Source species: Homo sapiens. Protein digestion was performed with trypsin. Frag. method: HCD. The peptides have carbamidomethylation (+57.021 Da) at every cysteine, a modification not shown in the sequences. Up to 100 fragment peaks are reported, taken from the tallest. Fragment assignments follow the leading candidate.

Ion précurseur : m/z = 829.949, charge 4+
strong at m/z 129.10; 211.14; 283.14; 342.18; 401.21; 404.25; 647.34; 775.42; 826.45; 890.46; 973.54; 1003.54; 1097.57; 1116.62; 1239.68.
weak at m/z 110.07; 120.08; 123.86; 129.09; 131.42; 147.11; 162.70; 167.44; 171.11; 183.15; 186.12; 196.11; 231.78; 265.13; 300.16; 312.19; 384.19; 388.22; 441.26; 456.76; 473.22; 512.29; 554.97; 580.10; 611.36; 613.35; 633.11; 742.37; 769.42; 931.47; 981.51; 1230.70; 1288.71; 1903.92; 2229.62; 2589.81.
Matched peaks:
147.11	y1 +K
404.25	y4 +ASV
647.34	y7 +GAD
775.42	y8 +K
388.22	y8++
890.46	y9 +D
1003.54	y10 +L
1116.62	y11 +L
769.42	y21+++
300.16	b3 +NGK
401.21	b4 +T
611.36	b6 +PL
456.76	b9++ +MVA
129.10	y1-H2O
283.14	b3-NH3
384.19	b4-NH3
171.11	VA internal
183.15	PL-CO internal
186.12	GK internal
211.14	PL internal
312.19	TPL internal
342.18	PLM internal
441.26	PLMV internal
512.29	PLMVA internal
110.07	immonium H
Putative peptide: NGKTPLMVAVLNNHEELVQLLLDKGADASVK [90%]
Elemental formula: C145H246N40O46S
Cleavages seen: 12 of 30
From protein: Fibronectin type 3 and ankyrin repeat domains protein 1 (FANK1, Q8TC84)
Position in protein: 277-307
Precursor neutral mass: 3315.767 Da
Order not fixed by the main ion series: N1-K3, P5-L6, M7-A9, L11-L20, G25-D27, A28-V30